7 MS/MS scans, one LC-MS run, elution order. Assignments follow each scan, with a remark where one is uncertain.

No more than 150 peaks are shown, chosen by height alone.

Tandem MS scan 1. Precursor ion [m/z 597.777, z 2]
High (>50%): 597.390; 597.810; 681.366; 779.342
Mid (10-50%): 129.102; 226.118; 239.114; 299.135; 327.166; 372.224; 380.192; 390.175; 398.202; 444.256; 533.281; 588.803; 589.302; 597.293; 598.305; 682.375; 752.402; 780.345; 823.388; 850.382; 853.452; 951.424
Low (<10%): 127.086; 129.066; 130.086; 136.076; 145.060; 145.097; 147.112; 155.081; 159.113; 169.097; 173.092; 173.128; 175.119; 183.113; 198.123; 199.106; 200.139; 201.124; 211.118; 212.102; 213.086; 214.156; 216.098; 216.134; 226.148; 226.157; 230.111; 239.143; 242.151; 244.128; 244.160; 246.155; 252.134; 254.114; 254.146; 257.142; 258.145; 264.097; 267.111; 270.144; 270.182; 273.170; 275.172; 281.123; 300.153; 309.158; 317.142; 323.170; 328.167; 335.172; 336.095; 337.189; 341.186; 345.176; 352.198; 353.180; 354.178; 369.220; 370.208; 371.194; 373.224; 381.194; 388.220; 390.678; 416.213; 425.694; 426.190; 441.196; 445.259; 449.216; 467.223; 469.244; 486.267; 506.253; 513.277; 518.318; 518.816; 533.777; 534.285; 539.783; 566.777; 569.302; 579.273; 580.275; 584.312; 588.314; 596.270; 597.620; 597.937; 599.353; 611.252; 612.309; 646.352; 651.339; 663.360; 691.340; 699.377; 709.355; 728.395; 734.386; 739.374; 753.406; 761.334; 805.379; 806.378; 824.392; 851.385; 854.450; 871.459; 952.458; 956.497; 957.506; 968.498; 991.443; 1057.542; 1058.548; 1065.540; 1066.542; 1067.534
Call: GSVTAPAS[+79.9663]PTAR
Confidence: probable, 95%
Chemical formula: C46H80N15O20P; Order not fixed by the main ion series: G1-S2, P6-A7, P9-T10
Labelled peaks: 145.06: b2, 145.10: internal TA-CO, 155.08: internal TA-H2O, 169.10: internal AP, 173.09: internal TA, 173.13: internal VT-CO, 175.12: y1, 183.11: internal VT-H2O, 199.11: internal PT, 201.12: internal VT, 216.13: a3, 226.12: b3-H2O, 244.13: b3, 246.16: y2, 252.13: internal TAP-H2O, 270.14: internal TAP, 327.17: b4-H2O, 328.17: b4-H2O 13C, 336.10: internal PAS[+79.9663], 341.19: y7-H3PO4(2+), 345.18: b4, 388.22: a5, 390.18: y7(2+), 390.68: y7(2+) 13C, 398.20: b5-H2O, 416.21: b5, 425.69: y8(2+), 444.26: y4, 445.26: y4 13C, 513.28: y5-H3PO4, 611.25: y5, 681.37: y7-H3PO4, 682.38: y7-H3PO4 13C, 752.40: y8-H3PO4, 753.41: y8-H3PO4 13C, 761.33: y7-H2O, 779.34: y7, 780.35: y7 13C, 850.38: y8, 851.39: y8 13C, 853.45: y9-H3PO4, 854.45: y9-H3PO4 13C, 951.42: y9

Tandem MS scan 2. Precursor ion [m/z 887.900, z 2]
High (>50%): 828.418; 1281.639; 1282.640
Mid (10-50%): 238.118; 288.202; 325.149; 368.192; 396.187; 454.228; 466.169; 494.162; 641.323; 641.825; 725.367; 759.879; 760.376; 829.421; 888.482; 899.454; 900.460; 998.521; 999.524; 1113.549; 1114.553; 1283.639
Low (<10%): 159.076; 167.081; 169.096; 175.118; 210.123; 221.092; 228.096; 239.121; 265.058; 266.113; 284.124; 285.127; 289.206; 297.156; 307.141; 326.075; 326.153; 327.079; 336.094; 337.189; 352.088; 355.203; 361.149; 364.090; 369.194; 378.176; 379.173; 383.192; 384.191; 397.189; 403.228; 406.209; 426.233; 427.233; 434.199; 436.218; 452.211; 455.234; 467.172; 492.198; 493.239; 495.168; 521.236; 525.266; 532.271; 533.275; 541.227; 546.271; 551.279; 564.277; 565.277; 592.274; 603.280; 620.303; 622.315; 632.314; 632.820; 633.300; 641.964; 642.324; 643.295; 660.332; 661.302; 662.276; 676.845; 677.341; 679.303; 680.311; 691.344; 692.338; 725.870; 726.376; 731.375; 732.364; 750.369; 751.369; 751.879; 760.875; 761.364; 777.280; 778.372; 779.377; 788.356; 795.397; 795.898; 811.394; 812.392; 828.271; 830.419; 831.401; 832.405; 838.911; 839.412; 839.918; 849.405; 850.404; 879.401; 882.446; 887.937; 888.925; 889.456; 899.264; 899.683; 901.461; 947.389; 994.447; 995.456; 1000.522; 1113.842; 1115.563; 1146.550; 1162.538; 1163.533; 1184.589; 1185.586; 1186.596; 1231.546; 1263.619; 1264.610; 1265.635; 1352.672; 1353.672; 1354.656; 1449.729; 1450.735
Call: SAS[+79.9663]PAPADVAPAQEDLR
Confidence: secure, 99%
Chemical formula: C71H116N21O30P; Order not fixed by the main ion series: S1-A2, P11-A12
Labelled peaks: 159.08: b2, 169.10: internal PA, 175.12: y1, 228.10: b3-H3PO4, 265.06: internal S[+79.9663]P, 284.12: internal PAD, 285.13: internal PAD 13C, 288.20: y2, 289.21: y2 13C, 297.16: internal PAQ, 325.15: b4-H3PO4, 326.08: b3, 326.15: b4-H3PO4 13C, 327.08: b3 13C, 336.09: internal AS[+79.9663]P, 368.19: internal APAQ, 369.19: internal APAQ 13C, 383.19: internal PADV, 384.19: internal PADV 13C, 396.19: b5-H3PO4, 397.19: b5-H3PO4 13C, 403.23: y3, 452.21: internal PAPAD, 454.23: internal PADVA, 455.23: internal PADVA 13C, 466.17: a5, 467.17: a5 13C, 493.24: b6-H3PO4, 494.16: b5, 495.17: b5 13C, 532.27: y4, 533.28: y4 13C, 541.23: internal PAQED, 551.28: internal PAPADV, 564.28: b7-H3PO4, 565.28: b7-H3PO4 13C, 632.31: y12-H2O(2+), 632.82: y12-H2O(2+) 13C, 641.32: y12(2+), 641.83: y12(2+) 13C, 642.32: y12(2+) 13C2, 660.33: y5, 676.85: y13(2+), 677.34: y13(2+) 13C, 679.30: b8-H3PO4, 680.31: b8-H3PO4 13C, 725.37: y14(2+), 725.87: y14(2+) 13C, 726.38: y14(2+) 13C2, 759.88: y15-H3PO4(2+), 760.38: y15-H3PO4(2+) 13C, 760.88: y15-H3PO4(2+) 13C2, 777.28: b8, 778.37: b9-H3PO4, 779.38: b9-H3PO4 13C, 795.40: y16-H3PO4(2+), 795.90: y16-H3PO4(2+) 13C, 811.39: y7-NH3, 812.39: y7-NH3 13C, 828.42: y7, 829.42: y7 13C, 830.42: y7 13C2, 838.91: precursor-H3PO4(2+), 839.41: precursor-H3PO4(2+) 13C, 839.92: precursor-H3PO4(2+) 13C2, 849.41: b10-H3PO4, 850.40: b10-H3PO4 13C, 899.45: y8, 900.46: y8 13C, 901.46: y8 13C2, 947.39: b10, 998.52: y9, 999.52: y9 13C, 1000.52: y9 13C2, 1113.55: y10, 1114.55: y10 13C, 1115.56: y10 13C2, 1184.59: y11, 1185.59: y11 13C, 1186.60: y11 13C2, 1263.62: y12-H2O, 1264.61: y12-NH3, 1281.64: y12, 1282.64: y12 13C, 1283.64: y12 13C2, 1352.67: y13, 1353.67: y13 13C, 1449.73: y14, 1450.74: y14 13C

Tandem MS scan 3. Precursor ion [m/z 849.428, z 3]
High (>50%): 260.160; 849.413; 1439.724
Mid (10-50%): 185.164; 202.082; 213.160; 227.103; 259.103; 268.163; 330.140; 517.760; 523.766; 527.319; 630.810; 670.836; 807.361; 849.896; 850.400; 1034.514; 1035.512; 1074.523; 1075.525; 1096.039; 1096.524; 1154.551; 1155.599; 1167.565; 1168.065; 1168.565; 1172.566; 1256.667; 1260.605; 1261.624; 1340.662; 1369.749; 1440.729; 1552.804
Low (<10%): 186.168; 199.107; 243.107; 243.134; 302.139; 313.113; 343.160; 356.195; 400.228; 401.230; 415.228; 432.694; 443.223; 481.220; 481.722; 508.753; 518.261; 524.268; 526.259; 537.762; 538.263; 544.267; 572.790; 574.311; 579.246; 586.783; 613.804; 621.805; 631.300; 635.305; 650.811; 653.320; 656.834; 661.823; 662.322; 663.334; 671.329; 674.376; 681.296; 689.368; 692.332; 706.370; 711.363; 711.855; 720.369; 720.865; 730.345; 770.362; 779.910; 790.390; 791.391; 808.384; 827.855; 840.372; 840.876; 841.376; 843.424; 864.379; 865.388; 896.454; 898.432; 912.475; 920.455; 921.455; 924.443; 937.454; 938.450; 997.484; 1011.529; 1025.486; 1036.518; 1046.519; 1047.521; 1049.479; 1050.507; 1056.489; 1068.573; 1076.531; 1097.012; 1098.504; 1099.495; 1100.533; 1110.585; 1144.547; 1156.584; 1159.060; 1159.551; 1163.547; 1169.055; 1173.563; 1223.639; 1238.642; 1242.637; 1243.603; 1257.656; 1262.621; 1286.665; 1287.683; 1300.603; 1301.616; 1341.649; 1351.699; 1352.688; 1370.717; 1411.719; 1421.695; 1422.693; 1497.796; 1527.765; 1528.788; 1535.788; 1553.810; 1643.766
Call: VIPSQEHLDGPLPEPFTN[+0.9840]GEIQK
Confidence: probable, 85%
Chemical formula: C114H176N28O38; Order not fixed by the main ion series: V1-I2, P3-D9, G10-L12, T17-N18, G19-K23
Labelled peaks: 185.16: a2, 186.17: a2 13C, 213.16: b2, 268.16: internal GPL, 508.75: y9-H2O(2+), 517.76: y9(2+), 518.26: y9(2+) 13C, 574.31: y5, 579.25: internal PSQEH, 621.81: y11-H2O(2+), 630.81: y11(2+), 671.33: y6-H2O, 692.33: internal PSQEHL, 790.39: y7, 791.39: y7 13C, 843.42: precursor-H2O(3+), 920.46: b17-H2O(2+), 937.45: y8, 938.45: y8 13C, 1034.51: y9, 1035.51: y9 13C, 1036.52: y9 13C2, 1159.06: y21-NH3(2+), 1163.55: y10, 1167.57: y21(2+), 1168.07: y21(2+) 13C, 1168.57: y21(2+) 13C2, 1260.61: y11, 1286.67: b12, 1527.77: y14

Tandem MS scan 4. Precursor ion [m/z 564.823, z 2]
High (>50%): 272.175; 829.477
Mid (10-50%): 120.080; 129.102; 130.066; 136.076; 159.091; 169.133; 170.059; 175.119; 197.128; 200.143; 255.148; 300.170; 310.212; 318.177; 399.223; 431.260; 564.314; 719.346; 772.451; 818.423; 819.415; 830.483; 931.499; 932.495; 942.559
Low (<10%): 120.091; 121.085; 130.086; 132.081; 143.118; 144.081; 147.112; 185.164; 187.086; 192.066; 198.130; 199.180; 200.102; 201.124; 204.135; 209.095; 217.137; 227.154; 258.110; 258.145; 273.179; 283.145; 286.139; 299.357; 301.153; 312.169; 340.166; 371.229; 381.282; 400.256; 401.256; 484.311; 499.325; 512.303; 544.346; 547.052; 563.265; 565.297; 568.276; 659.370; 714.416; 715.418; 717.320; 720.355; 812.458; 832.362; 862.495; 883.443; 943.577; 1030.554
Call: WIGLDLINGK
Confidence: secure, 99%
Chemical formula: C53H85N13O14; Order not fixed by the main ion series: none
Labelled peaks: 129.10: y1-H2O, 130.09: y1-NH3, 147.11: y1, 159.09: immonium W, 204.14: y2, 272.18: a2, 273.18: a2 13C, 286.14: internal GLD, 300.17: b2, 301.15: y3-NH3, 318.18: y3, 399.22: internal IGLD, 431.26: y4, 544.35: y5, 659.37: y6, 772.45: y7, 829.48: y8, 830.48: y8 13C, 942.56: y9

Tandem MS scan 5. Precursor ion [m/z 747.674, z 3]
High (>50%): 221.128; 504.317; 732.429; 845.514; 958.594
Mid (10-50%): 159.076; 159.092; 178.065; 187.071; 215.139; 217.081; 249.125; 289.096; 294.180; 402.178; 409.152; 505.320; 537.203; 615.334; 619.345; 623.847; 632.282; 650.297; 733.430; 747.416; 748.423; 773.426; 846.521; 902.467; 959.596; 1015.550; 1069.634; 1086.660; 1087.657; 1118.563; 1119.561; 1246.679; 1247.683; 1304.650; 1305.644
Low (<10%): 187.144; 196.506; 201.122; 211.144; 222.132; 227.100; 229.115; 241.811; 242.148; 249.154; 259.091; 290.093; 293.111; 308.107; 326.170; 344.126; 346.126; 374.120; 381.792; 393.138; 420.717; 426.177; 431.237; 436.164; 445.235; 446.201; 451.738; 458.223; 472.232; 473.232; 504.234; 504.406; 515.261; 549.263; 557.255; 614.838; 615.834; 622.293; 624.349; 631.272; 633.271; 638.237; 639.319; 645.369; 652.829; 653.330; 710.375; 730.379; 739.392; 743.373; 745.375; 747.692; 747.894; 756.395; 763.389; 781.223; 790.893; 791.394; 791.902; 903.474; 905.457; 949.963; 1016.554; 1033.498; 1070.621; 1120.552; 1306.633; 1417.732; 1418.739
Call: GETDEEYLWCIEQTLHFK
Confidence: secure, 99%
Chemical formula: C101H145N23O33S; Order not fixed by the main ion series: G1-E2, T3-E6, T14-L15, F17-K18
Labelled peaks: 159.08: a2, 159.09: immonium W, 187.07: b2, 294.18: y2, 374.12: internal DEE, 431.24: y3, 451.74: y7(2+), 645.37: y5, 652.83: y10(2+), 653.33: y10(2+) 13C, 756.40: y6-NH3, 773.43: y6, 790.89: y12(2+), 791.39: y12(2+) 13C, 791.90: y12(2+) 13C2, 902.47: y7, 903.47: y7 13C, 1015.55: y8, 1016.55: y8 13C, 1118.56: y9, 1119.56: y9 13C, 1304.65: y10, 1305.64: y10 13C, 1417.73: y11, 1418.74: y11 13C

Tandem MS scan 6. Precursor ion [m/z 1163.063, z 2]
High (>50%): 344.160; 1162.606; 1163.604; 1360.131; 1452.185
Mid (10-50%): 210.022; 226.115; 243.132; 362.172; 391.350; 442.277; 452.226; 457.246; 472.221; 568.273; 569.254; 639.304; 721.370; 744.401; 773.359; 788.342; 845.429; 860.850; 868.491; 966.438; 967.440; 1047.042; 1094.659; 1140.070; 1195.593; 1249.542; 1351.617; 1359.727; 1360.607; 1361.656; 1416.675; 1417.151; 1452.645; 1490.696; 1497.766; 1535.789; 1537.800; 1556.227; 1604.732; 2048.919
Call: LELPQYTASGSDVENPYTLID
Confidence: favoured, 75%
Labelled peaks: 243.13: b2, 721.37: y6, 744.40: b6, 845.43: b7, 1361.66: b13, 1490.70: b14, 1604.73: b15

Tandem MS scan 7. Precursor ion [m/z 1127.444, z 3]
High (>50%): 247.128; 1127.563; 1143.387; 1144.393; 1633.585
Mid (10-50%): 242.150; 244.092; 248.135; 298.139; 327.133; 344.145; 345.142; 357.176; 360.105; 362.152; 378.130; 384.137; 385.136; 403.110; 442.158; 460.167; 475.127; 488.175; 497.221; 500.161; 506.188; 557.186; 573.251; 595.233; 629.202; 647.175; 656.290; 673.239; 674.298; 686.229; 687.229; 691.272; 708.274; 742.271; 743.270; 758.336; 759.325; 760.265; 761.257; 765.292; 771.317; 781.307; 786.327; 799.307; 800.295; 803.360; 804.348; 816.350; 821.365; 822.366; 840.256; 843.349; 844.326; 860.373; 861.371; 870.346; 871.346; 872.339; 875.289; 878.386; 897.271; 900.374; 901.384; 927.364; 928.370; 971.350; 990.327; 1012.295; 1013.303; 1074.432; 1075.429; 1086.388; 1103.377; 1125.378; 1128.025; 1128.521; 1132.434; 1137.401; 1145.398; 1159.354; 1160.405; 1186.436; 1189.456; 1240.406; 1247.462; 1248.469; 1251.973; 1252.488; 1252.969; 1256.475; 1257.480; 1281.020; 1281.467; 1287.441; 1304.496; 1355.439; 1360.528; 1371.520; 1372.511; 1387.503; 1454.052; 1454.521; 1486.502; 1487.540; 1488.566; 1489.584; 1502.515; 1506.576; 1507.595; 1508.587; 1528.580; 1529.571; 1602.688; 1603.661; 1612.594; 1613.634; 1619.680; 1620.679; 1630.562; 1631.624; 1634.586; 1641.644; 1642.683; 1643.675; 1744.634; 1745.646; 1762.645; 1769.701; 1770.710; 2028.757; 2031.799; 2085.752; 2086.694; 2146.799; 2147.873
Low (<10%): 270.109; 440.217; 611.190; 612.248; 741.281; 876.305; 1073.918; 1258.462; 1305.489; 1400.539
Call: INETDTFGPGDDDEIQFDDIGDDDEDIDDI with a sodium ion in place of a proton (+21.982 Da); the site is not settled
Confidence: probable, 90%
Labelled peaks: 247.13: y2, 270.11: internal PGD, 344.15: y3-H2O, 345.14: internal NET, 357.18: b3, 360.11: internal DDE, 362.15: y3, 378.13: internal FDD, 385.14: internal PGDD, 403.11: internal GDDD, 440.22: b4-H2O, 460.17: internal NETD, 475.13: internal DDDE, 500.16: internal PGDDD, 506.19: internal QFDD, 573.25: b5, 612.25: y5, 629.20: internal PGDDDE, 656.29: b6-H2O, 674.30: b6, 741.28: y6, 803.36: b7-H2O, 804.35: b7-NH3, 821.37: b7, 822.37: b7 13C, 860.37: b8-H2O, 861.37: b8-H2O 13C, 878.39: b8, 971.35: y8, 1086.39: y9, 1125.38: y10-H2O, 1143.39: y10, 1144.39: y10 13C, 1145.40: y10 13C2, 1256.48: y11, 1257.48: y11 13C, 1360.53: b13-NH3, 1371.52: y12, 1486.50: y13, 1488.57: b14-H2O, 1506.58: b14, 1619.68: b15, 1620.68: b15 13C, 1633.59: y14, 1634.59: y14 13C, 1744.63: y15-NH3, 1745.65: y15-NH3 13C

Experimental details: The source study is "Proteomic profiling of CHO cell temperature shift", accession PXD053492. Sample origin: Cricetulus griseus. The peptides result from digestion with trypsin. The measurements used Orbitrap Eclipse as the mass spectrometer and HCD for fragmentation.